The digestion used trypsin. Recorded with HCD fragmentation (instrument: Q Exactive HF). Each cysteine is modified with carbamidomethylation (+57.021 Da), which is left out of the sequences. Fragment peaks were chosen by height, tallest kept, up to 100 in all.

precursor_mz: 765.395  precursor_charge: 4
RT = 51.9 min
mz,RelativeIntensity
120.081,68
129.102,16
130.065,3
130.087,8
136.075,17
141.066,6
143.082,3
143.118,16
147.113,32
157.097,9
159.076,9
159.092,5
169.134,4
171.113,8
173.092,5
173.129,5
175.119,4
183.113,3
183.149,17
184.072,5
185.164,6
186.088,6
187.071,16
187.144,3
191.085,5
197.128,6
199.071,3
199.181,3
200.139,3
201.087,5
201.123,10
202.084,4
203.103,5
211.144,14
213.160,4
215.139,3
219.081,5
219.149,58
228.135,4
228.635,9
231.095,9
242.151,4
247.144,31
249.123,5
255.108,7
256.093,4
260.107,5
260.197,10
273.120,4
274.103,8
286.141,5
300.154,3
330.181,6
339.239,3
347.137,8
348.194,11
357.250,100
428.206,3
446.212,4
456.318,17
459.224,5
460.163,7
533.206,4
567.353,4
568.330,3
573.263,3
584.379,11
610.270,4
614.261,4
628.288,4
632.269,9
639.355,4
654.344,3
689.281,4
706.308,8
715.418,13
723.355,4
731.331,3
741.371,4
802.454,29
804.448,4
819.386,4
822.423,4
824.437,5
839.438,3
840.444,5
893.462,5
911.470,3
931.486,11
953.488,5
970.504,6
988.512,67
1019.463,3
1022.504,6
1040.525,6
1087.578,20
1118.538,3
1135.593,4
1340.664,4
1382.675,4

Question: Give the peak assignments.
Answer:
- 147.11: y(1)
- 260.20: y(2)
- 357.25: y(3)
- 456.32: y(4)
- 584.38: y(5)
- 715.42: y(6)
- 802.45: y(7)
- 931.49: y(8)
- 988.51: y(9)
- 1087.58: y(10)
- 247.14: b(2)
- 348.19: b(3)
- 706.31: b(6)
- 819.39: b(7)
- 1019.46: b(9)
- 1118.54: b(10)
- 129.10: y(1)-H2O
- 130.09: y(1)-NH3
- 339.24: y(3)-H2O
- 567.35: y(5)-NH3
- 970.50: y(9)-H2O
- 330.18: b(3)-H2O
- 459.22: b(4)-H2O
- 573.26: b(5)-H2O
- 689.28: b(6)-NH3
- 219.15: a(2)
- 143.08: int AA
- 143.12: int AV-CO
- 157.10: int VG
- 159.08: int GE-CO
- 169.13: int VP-CO
- 171.11: int AV
- 173.09: int EA-CO
- 173.13: int SL-CO
- 183.11: int SL-H2O
- 183.15: int PL-CO
- 184.07: int NS-H2O
- 185.16: int VI-CO
- 186.09: int AN
- 187.07: int GE
- 191.09: int SM-CO
- 197.13: int VP
- 200.14: int QV-CO
- 201.09: int EA
- 201.12: int SL
- 202.08: int NS
- 211.14: int PL
- 213.16: int VI
- 219.08: int SM
- 228.14: int QV
- 249.12: int FT
- 255.11: int ANS-H2O
- 256.09: int GES-H2O
- 260.11: int MQ
- 273.12: int ANS
- 274.10: int GES
- 286.14: int VGE
- 300.15: int EAV
- 347.14: int SMQ
- 120.08: imm F

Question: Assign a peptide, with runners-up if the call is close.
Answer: VFTENDIEAVIHFAANSLVGESMQVPLK
Est. probability: 99%

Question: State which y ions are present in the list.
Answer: y1, y2, y3, y4, y5, y6, y7, y8, y9 and y10.

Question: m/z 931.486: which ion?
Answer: What appears at m/z 931.486 is y(8), namely the last 8 residues (ESMQVPLK), charge 1+.